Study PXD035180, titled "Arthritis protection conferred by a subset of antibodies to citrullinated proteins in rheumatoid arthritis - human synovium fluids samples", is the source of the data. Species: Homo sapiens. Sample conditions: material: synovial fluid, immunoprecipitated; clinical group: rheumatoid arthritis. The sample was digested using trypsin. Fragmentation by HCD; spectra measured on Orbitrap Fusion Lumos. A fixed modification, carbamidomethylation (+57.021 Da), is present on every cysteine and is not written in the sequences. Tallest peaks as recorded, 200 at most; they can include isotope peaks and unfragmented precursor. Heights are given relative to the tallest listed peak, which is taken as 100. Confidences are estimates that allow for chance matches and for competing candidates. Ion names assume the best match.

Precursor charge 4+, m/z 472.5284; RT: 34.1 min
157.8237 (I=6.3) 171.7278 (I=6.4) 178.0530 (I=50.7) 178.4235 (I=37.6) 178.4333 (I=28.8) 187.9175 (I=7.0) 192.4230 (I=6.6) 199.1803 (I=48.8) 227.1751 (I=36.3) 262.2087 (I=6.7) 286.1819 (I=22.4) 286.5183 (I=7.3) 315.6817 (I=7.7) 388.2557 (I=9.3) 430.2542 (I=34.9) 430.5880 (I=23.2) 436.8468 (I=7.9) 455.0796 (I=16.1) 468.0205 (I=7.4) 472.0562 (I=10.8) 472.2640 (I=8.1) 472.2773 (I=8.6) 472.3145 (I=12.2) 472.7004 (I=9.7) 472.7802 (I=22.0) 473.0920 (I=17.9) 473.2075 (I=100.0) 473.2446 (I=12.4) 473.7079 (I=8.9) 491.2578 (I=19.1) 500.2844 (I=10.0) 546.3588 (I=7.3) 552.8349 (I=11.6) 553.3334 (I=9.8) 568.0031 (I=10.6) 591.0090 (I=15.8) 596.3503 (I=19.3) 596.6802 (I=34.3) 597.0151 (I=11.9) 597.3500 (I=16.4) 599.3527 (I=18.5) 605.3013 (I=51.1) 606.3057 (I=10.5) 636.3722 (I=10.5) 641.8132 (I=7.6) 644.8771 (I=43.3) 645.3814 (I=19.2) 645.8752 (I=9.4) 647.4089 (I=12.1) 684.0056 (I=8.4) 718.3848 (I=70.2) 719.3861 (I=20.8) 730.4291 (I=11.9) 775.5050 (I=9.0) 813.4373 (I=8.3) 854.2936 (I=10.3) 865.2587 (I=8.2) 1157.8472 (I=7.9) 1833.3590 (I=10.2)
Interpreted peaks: 388.2557 is y(7)++; 430.2542 is y(12)+++; 430.5880 is y(12)+++ iso1; 472.2773 is int. IEKT; 546.3588 is y(5)+; 552.8349 is y(10)++; 553.3334 is y(10)++ iso1; 596.3503 is y(11)++; 596.6802 is y(17)+++; 597.0151 is y(17)+++ iso1; 597.3500 is y(17)+++ iso2; 599.3527 is b(6)+; 644.8771 is y(12)++; 645.3814 is y(12)++ iso1; 647.4089 is y(6)+; 775.5050 is y(7)+
Candidates:
1. VSNKGLPSSIEKTISKAK [0.90]
Theoretical neutral mass: 1886.0837 Da
Mass error: +0.4 ppm
Intensity explained: 26%
Bonds covered: 7 of 17
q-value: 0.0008
Protein's organism: Homo sapiens
Precursor neutral mass: 1886.084 Da
Stretches of unproven order: S2-L6, S9-E11, I14-K18